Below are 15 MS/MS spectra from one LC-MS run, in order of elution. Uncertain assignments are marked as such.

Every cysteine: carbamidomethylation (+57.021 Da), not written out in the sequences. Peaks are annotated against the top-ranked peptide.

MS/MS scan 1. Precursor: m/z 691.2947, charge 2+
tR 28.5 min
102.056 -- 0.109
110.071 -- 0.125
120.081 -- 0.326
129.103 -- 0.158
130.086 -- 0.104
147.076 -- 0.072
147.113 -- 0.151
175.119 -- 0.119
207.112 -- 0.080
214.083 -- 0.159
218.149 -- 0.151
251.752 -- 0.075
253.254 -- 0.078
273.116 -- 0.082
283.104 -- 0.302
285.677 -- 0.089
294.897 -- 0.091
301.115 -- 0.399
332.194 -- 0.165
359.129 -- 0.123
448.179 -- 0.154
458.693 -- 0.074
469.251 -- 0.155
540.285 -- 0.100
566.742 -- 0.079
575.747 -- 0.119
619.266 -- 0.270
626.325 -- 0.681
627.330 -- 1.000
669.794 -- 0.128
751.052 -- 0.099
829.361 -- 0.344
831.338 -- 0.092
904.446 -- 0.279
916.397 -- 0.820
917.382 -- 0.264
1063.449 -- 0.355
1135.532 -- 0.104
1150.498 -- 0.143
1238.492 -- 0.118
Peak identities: 147.11 is y1, 218.15 is y2, 332.19 is y3, 469.25 is y4, 540.29 is y5, 829.36 is y7, 916.40 is y8, 458.69 is y8(2+), 1063.45 is y9, 1150.50 is y10, 575.75 is y10(2+), 619.27 is y11(2+), 129.10 is y1-H2O, 130.09 is y1-NH3, 566.74 is y10-H2O(2+), 214.08 is b2-H2O, 301.12 is b3-H2O, 448.18 is b4-H2O, 102.06 is imm. E, 110.07 is imm. H, 120.08 is imm. F
Interpretation: [Carbamyl]-TSSFSCEAHNAK (very high)
Measured neutral mass: 1380.575 Da

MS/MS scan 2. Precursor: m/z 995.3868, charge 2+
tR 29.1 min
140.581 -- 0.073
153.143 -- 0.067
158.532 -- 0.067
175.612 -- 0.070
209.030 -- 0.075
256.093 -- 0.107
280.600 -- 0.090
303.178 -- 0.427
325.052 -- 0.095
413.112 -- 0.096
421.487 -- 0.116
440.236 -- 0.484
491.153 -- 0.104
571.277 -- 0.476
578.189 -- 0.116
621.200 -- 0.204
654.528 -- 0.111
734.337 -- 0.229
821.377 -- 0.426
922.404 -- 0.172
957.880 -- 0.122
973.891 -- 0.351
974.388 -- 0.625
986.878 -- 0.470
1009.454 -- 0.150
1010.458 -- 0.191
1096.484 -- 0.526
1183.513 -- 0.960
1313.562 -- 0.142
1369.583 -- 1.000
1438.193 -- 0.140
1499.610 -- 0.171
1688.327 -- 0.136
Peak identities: 303.18 is y2, 440.24 is y3, 571.28 is y4, 734.34 is y5, 821.38 is y6, 1009.45 is y8, 1096.48 is y9, 1183.51 is y10, 1369.58 is y12, 621.20 is b5, 986.88 is precursor-NH3(2+), 491.15 is internal-SCNE
Interpretation: [Carbamyl]-SSCNEGESSSTSYMHQR (very high)
Measured neutral mass: 1988.759 Da

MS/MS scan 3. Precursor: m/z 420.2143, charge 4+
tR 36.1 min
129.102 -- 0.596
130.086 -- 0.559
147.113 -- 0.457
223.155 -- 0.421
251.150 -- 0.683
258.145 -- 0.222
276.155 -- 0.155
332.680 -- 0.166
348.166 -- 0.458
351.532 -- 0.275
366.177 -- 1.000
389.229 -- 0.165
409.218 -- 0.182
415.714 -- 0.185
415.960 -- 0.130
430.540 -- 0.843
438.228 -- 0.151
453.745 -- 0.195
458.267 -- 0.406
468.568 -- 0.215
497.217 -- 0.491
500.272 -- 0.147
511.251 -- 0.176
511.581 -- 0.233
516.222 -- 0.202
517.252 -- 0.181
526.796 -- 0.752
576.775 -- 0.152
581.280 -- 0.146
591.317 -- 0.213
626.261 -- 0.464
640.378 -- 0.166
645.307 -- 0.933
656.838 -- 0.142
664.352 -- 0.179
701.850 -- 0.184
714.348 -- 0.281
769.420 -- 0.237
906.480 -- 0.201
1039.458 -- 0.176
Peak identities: 147.11 is y1, 276.16 is y2, 458.27 is y7(2+), 526.80 is y8(2+), 351.53 is y8(3+), 591.32 is y9(2+), 656.84 is y10(2+), 438.23 is y10(3+), 714.35 is y11(2+), 251.15 is b2, 366.18 is b3, 497.22 is b4, 626.26 is b5, 581.28 is b9(2+), 645.31 is b10(2+), 430.54 is b10(3+), 701.85 is b11(2+), 511.25 is b12(3+), 129.10 is y1-H2O, 130.09 is y1-NH3, 258.15 is y2-H2O, 500.27 is y4-NH3, 348.17 is b3-H2O, 516.22 is b8-NH3(2+), 223.16 is a2, 415.71 is precursor-H2O(4+), 415.96 is precursor-NH3(4+), 511.58 is b12(3+) 13C
Interpretation: HLDMEHERLQLEK (very high)
Measured neutral mass: 1676.828 Da

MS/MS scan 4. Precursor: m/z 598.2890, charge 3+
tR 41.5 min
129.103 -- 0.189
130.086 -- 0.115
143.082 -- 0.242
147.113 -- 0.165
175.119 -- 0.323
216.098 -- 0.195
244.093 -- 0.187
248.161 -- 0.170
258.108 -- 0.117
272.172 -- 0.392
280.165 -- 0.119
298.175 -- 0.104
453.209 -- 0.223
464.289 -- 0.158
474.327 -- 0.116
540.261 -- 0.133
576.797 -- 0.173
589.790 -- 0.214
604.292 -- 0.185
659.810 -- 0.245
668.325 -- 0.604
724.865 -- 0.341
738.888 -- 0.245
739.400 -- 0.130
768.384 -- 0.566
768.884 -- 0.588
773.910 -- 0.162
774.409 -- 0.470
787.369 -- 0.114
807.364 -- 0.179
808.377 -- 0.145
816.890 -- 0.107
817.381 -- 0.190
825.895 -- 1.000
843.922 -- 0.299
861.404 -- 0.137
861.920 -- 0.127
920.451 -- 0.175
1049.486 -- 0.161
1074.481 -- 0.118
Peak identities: 175.12 is y1, 453.21 is y3, 540.26 is y8(2+), 604.29 is y9(2+), 668.33 is y10(2+), 724.87 is y11(2+), 768.38 is y12(2+), 825.90 is y13(2+), 861.40 is y14(2+), 143.08 is b2, 258.11 is b3, 659.81 is y10-NH3(2+), 816.89 is y13-H2O(2+), 817.38 is y13-NH3(2+), 768.88 is y12(2+) 13C
Interpretation: AADSLQQNLQRDYDR (very high)
Measured neutral mass: 1791.845 Da

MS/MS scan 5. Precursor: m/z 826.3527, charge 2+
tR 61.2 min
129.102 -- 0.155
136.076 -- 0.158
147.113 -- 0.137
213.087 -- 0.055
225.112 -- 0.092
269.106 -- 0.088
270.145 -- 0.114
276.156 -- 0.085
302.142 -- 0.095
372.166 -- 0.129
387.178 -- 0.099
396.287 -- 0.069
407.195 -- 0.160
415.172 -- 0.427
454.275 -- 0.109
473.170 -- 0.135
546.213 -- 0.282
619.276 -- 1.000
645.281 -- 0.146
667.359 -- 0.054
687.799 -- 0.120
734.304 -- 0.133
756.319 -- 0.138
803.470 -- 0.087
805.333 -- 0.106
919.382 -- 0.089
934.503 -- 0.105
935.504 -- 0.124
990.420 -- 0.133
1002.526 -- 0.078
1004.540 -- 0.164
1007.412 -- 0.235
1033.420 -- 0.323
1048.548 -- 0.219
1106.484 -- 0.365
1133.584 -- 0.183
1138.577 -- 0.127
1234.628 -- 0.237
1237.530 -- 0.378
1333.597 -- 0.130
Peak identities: 147.11 is y1, 276.16 is y2, 407.20 is y3, 619.28 is y5, 734.30 is y6, 1007.41 is y8, 1106.48 is y9, 1237.53 is y10, 687.80 is y11(2+), 415.17 is b3, 546.21 is b4, 645.28 is b5, 1033.42 is b8, 129.10 is y1-H2O, 387.18 is a3, 213.09 is internal-DP, 269.11 is internal-HM, 473.17 is internal-PDME, 136.08 is imm. Y
Interpretation: [Carbamyl]-AYHMVCLDPDMEK (very high)
Measured neutral mass: 1650.691 Da

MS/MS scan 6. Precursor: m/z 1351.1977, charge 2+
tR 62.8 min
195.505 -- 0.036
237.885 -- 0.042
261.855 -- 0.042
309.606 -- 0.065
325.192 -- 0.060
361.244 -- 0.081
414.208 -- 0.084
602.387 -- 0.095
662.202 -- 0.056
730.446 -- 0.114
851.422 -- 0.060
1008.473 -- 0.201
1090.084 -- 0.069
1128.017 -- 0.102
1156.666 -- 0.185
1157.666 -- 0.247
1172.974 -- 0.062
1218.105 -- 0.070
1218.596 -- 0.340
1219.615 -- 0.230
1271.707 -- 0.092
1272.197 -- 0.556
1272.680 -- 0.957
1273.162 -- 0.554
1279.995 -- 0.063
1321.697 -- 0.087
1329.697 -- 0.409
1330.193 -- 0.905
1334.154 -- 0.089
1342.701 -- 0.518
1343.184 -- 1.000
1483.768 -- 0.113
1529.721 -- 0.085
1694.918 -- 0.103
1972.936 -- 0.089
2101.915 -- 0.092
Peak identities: 361.24 is y3, 602.39 is y5, 730.45 is y6, 1156.67 is y10, 1271.71 is y11, 1483.77 is y13, 414.21 is b3, 1008.47 is b9, 1218.60 is b11, 1157.67 is y10 13C
Interpretation: [Carbamyl]-DVRPAPAEEPLPDDNQAIQLQTLK (high)
Measured neutral mass: 2700.381 Da

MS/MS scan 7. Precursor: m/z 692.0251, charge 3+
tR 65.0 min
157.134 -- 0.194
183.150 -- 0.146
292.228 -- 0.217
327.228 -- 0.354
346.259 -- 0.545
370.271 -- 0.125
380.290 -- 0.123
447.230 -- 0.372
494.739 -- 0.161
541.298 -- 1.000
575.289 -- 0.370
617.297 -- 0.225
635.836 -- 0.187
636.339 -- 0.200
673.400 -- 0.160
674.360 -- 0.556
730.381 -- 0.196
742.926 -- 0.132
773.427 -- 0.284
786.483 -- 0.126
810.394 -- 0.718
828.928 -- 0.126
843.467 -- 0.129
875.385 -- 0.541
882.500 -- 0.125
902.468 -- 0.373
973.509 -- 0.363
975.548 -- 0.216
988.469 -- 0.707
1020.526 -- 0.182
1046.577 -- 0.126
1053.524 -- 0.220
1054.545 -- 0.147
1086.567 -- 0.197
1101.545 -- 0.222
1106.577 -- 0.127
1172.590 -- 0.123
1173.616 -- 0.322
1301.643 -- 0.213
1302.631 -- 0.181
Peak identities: 447.23 is y4, 575.29 is y5, 674.36 is y6, 773.43 is y7, 902.47 is y8, 973.51 is y9, 617.30 is b5, 875.39 is b7, 988.47 is b8, 494.74 is b8(2+), 1101.55 is b9, 1172.59 is b10, 1301.64 is b11
Interpretation: [Carbamyl]-TRTSQEELLAEVVQGQSR (very high)
Measured neutral mass: 2073.053 Da

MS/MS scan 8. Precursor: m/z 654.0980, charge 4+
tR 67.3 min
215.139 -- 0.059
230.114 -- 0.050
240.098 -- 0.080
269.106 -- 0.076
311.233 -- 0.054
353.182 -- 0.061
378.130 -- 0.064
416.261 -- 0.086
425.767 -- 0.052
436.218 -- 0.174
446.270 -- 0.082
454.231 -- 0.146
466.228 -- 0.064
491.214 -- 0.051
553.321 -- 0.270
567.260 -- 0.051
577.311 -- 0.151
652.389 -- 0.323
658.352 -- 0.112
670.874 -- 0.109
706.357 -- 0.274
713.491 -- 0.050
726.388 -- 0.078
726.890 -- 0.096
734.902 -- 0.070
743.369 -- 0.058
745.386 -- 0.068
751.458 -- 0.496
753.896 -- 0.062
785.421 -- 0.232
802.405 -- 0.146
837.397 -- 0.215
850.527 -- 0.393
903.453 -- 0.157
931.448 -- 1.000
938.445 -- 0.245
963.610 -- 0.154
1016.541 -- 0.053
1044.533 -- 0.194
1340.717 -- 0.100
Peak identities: 416.26 is y3, 553.32 is y4, 652.39 is y5, 751.46 is y6, 850.53 is y7, 425.77 is y7(2+), 963.61 is y8, 670.87 is y11(2+), 734.90 is y12(2+), 785.42 is y13(2+), 658.35 is b6, 745.39 is b7, 802.41 is b8, 931.45 is b9, 466.23 is b9(2+), 1044.53 is b10, 726.39 is y12-NH3(2+), 903.45 is a9, 1016.54 is a10, 215.14 is internal-IT, 230.11 is internal-TQ, 378.13 is internal-DDF, 491.21 is internal-DDFL, 726.89 is y12-NH3(2+) 13C
Interpretation: TSERLASGEITQDDFLVVVHQIR (very high)
Measured neutral mass: 2612.363 Da

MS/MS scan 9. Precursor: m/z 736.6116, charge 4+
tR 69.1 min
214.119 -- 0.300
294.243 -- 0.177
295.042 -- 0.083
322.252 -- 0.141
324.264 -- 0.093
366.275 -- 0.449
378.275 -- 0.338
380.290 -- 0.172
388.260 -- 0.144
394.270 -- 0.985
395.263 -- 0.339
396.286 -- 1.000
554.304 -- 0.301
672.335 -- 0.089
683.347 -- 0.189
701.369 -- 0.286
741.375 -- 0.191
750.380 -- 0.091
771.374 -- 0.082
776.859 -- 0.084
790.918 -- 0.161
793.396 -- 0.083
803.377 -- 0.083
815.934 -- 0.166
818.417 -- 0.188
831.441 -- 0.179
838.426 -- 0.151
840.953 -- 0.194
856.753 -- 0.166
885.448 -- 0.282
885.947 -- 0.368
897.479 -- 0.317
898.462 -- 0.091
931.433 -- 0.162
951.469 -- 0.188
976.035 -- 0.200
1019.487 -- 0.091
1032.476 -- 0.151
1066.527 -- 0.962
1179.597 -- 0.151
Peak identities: 554.30 is y5, 701.37 is y6, 838.43 is y7, 1066.53 is y9, 1179.60 is y10, 885.45 is y15(2+), 1019.49 is y17(2+), 214.12 is b2, 771.37 is y13-H2O(2+), 885.95 is y15(2+) 13C
Interpretation: VNYDFGPIHMPLEHNLPMHFGPQPR (high)
Measured neutral mass: 2942.417 Da

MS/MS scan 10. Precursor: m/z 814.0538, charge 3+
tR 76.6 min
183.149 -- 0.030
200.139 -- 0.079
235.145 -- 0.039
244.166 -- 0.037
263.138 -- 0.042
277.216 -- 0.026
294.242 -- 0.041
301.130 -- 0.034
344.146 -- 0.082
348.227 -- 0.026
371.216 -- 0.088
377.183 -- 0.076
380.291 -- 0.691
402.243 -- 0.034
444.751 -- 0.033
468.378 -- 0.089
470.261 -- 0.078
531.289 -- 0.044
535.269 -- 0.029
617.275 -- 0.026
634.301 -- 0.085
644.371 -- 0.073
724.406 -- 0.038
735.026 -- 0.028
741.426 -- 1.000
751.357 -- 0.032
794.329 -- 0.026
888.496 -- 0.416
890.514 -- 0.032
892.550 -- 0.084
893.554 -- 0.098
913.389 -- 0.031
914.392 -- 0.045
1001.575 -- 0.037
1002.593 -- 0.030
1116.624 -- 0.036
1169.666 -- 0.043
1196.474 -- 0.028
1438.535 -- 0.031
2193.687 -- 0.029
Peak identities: 402.24 is y3, 531.29 is y4, 644.37 is y5, 741.43 is y6, 371.22 is y6(2+), 888.50 is y7, 444.75 is y7(2+), 1001.58 is y8, 263.14 is b2, 377.18 is b3, 634.30 is b5, 794.33 is b6, 1196.47 is b10, 724.41 is y6-NH3, 617.28 is b5-NH3, 235.15 is a2, 301.13 is internal-NW, 470.26 is internal-LEIN
Interpretation: YVNWACSGEEQNLFPLEINR selected as M+1 (high)
Measured neutral mass: 2439.140 Da (M+1 peak)

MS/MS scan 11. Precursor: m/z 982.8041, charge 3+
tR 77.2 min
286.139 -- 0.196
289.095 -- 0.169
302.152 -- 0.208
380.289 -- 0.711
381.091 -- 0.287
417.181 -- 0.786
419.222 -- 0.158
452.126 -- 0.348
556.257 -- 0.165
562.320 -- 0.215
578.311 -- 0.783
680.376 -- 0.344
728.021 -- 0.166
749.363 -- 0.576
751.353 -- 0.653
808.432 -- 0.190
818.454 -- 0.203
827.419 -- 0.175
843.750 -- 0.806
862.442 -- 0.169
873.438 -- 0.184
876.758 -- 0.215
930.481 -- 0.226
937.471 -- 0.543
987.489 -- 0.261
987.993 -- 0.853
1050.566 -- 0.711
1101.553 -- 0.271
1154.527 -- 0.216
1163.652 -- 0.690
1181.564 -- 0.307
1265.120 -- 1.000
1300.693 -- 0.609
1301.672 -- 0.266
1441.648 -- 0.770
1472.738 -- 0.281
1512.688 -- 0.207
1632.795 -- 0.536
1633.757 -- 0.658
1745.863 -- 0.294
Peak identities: 680.38 is y5, 808.43 is y6, 937.47 is y7, 1050.57 is y8, 1163.65 is y9, 1300.69 is y10, 1472.74 is y12, 1632.80 is y13, 1745.86 is y14, 873.44 is y14(2+), 987.49 is y16(2+), 1265.12 is y21(2+), 302.15 is b3, 417.18 is b4, 1512.69 is b14-H2O, 286.14 is internal-GLD, 289.10 is internal-CQ, 556.26 is internal-PACQV, 987.99 is y16(2+) 13C
Interpretation: MGLDPACQVDIICGDHLLEQYQTLR selected as M+1 (high)
Measured neutral mass: 2945.390 Da (M+1 peak)

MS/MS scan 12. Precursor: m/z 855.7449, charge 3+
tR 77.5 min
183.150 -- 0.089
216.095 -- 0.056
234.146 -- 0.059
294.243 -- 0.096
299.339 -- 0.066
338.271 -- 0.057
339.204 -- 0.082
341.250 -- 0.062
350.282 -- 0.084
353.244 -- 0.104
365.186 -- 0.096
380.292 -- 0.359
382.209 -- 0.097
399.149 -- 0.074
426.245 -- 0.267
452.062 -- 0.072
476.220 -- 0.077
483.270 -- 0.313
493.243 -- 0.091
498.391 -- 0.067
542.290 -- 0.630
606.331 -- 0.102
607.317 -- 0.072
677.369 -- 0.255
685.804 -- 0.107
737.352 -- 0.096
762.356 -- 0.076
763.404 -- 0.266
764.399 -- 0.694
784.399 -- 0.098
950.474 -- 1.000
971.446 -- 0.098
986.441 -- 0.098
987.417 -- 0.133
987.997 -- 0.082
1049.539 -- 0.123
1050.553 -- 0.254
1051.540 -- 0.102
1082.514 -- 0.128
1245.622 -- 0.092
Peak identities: 234.15 is y2, 365.19 is y3, 493.24 is y4, 606.33 is y5, 677.37 is y6, 764.40 is y7, 950.47 is y8, 1049.54 is y9, 986.44 is b9, 476.22 is y4-NH3, 399.15 is b4-H2O, 737.35 is b7-H2O, 339.20 is internal-PLQ
Interpretation: EGETPLQCASLNSQVWSALQMSK selected as M+1 (high)
Measured neutral mass: 2564.213 Da (M+1 peak)

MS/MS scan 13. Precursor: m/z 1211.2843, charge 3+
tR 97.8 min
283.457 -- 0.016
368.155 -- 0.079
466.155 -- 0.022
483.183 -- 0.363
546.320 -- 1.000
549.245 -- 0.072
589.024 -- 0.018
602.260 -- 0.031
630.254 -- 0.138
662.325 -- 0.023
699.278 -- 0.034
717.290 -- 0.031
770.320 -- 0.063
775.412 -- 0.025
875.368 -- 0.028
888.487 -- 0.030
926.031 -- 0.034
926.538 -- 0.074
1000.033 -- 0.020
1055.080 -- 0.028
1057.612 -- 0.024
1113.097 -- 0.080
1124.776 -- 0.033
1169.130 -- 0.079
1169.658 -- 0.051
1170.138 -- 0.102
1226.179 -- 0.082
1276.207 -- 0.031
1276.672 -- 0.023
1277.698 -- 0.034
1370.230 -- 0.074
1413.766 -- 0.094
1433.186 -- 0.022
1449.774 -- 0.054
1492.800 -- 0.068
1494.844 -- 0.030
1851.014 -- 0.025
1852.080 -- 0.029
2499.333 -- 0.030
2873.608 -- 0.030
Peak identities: 549.25 is y4, 662.33 is y5, 775.41 is y6, 888.49 is y7, 926.03 is y17(2+), 1055.08 is y19(2+), 1169.13 is y21(2+), 1276.21 is y23(2+), 1370.23 is y25(2+), 1413.77 is y26(2+), 1492.80 is y28(2+), 368.16 is b3-NH3, 483.18 is b4-NH3, 630.25 is b5-NH3, 717.29 is b6-NH3, 875.37 is b8-NH3, 926.54 is y17(2+) 13C
Interpretation: QQQDFSASSTTILDEEPIVNRGLAAALLLCQNK selected as M+1 (low); or Q[Deamidated]QQDFSASSTTILDEEPIVNRGLAAALLLCQNK (very low)
Measured neutral mass: 3630.831 Da (M+1 peak)

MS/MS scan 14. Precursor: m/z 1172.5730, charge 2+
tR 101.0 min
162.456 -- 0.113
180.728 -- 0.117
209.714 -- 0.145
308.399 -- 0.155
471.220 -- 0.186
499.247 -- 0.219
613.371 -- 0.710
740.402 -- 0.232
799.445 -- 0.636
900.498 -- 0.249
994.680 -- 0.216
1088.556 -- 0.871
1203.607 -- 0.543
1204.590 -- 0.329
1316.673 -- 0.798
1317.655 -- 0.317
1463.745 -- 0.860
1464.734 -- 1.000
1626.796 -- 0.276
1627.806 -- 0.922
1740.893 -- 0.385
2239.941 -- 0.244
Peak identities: 613.37 is y5, 799.45 is y6, 900.50 is y7, 1088.56 is y9, 1316.67 is y11, 1463.75 is y12, 1626.80 is y13, 1627.81 is y13 13C
Interpretation: DSVNSTLYFIDGMTWPEVLR selected as M+1 (high)
Measured neutral mass: 2343.131 Da (M+1 peak)

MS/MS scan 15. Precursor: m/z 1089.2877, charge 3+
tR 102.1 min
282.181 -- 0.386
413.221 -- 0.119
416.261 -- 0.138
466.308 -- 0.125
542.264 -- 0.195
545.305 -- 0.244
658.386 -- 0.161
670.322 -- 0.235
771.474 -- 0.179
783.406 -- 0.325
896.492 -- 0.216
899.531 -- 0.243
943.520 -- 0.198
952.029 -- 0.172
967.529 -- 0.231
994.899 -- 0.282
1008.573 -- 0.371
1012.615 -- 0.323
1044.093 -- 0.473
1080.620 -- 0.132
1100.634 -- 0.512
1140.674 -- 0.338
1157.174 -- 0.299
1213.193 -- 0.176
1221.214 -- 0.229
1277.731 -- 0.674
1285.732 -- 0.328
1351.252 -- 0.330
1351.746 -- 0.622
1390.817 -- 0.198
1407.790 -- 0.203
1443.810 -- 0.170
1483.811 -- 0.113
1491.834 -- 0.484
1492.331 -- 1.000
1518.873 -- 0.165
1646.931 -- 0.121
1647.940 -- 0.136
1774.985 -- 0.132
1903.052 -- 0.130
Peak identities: 416.26 is y3, 545.31 is y4, 658.39 is y5, 771.47 is y6, 899.53 is y7, 1012.62 is y8, 1140.67 is y9, 1277.73 is y10, 1390.82 is y11, 1518.87 is y12, 1646.93 is y13, 1774.99 is y14, 1903.05 is y15, 952.03 is y15(2+), 1008.57 is y16(2+), 1044.09 is y17(2+), 1100.63 is y18(2+), 1157.17 is y19(2+), 1221.21 is y20(2+), 1285.73 is y21(2+), 1351.25 is y22(2+), 1407.79 is y23(2+), 943.52 is y15-NH3(2+), 282.18 is internal-PAL, 413.22 is internal-PALM, 542.26 is internal-PALME, 670.32 is internal-PALMEQ, 1351.75 is y22(2+) 13C, 1647.94 is y13 13C
Interpretation: LAVPALMEQLLALQQQQIHQLQLIEQIR (very high)
Measured neutral mass: 3264.841 Da

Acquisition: Source organism: Homo sapiens. Sample details: strain: U2OS; treatment: hydroxyurea; time: 24 h; extract: His10-SUMO-2 conjugate purification (denaturing). Cleaved with trypsin. Fragmented by HCD.